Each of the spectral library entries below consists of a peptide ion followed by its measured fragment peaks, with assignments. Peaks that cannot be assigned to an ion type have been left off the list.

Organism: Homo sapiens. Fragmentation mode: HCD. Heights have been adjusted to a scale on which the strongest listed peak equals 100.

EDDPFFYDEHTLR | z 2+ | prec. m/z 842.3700
120.081 28.8 = imm F
136.076 15.5 = imm Y
175.119 44.9 = y1
245.077 5.0 = b2
288.204 5.1 = y2
342.094 19.1 = b3-H2O
360.106 6.1 = b3
360.155 9.2 = internal DPF
389.252 16.9 = y3
392.199 7.3 = internal PFF
439.143 17.0 = b4-H2O
457.159 5.6 = b4
526.309 22.7 = y4
586.216 8.5 = b5-H2O
604.222 8.1 = b5
655.352 23.2 = y5
662.823 49.7 = y10++
751.289 6.8 = b6
770.383 32.9 = y6
833.865 9.8 = precursor-NH3++
933.442 100.0 = y7
1080.515 90.9 = y8
1227.564 24.4 = y9
1324.626 24.5 = y10
Match confidence: 0.99

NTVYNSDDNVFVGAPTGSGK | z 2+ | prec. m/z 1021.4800
188.105 4.0 = a2
198.089 10.5 = b2-H2O
204.137 3.1 = y2
216.099 22.4 = b2
287.174 5.9 = a3
291.170 3.6 = y3
297.158 19.6 = b3-H2O
315.169 27.2 = b3
348.189 10.4 = y4
449.239 5.5 = y5
528.281 5.1 = y6-H2O
546.292 100.0 = y6
617.327 10.3 = y7
662.282 3.0 = b6-NH3
674.350 68.1 = y8
773.417 29.9 = y9
920.490 28.0 = y10
1105.458 4.6 = b10-NH3
1122.492 4.8 = b10
1133.599 9.1 = y12
1450.675 10.7 = y15
1564.715 11.1 = y16
1727.810 9.8 = y17
Match confidence: 0.99